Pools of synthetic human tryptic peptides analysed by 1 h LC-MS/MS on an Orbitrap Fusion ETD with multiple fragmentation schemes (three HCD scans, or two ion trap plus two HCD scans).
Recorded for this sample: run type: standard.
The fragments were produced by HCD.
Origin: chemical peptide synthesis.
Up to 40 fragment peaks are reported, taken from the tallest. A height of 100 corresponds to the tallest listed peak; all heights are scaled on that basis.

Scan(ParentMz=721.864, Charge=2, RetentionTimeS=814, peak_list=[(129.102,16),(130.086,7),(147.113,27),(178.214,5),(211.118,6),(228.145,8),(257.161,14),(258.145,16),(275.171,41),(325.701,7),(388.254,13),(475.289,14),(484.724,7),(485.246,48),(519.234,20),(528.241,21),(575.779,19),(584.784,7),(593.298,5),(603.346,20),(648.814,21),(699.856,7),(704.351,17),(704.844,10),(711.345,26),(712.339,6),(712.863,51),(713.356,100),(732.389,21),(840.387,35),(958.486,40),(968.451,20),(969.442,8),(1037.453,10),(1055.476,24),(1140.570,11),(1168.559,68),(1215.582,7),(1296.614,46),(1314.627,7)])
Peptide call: ARQEPEEQSLQK
Posterior probability: 99%
PTMs: none
Elemental formula: C59H99N19O23
Monoisotopic mass: 1441.7161 Da
Intensity explained: 92%
Backbone bonds with an ion: 8 of 11
Peaks accounted for:
| m/z | ion |
|---|---|
| 713.356 | precursor-NH3^2+ |
| 1168.559 | b10 |
| 712.863 | precursor-H2O^2+ |
| 485.246 | b4 |
| 1296.614 | b11 |
| 275.171 | y2 |
| 958.486 | y8 |
| 840.387 | b7 |
| 147.113 | y1 |
| 711.345 | b6 |
| 1055.476 | b9 |
| 732.389 | y6 |
| 528.241 | b9^2+ |
| 648.814 | b11^2+ |
| 603.346 | y5 |
| 968.451 | b8 |
| 519.234 | b9-H2O^2+ |
| 575.779 | b10-H2O^2+ |
| 258.145 | y2-NH3 |
| 129.102 | y1-H2O |
| 257.161 | y2-H2O |
| 475.289 | y4 |
| 388.254 | y3 |
| 1140.570 | a10 |
| 1037.453 | b9-H2O |
| 228.145 | b2 |
| 1215.582 | y10 |
| 484.724 | b8^2+ |
| 584.784 | b10^2+ |
| 130.086 | y1-NH3 |
| 211.118 | b2-NH3 |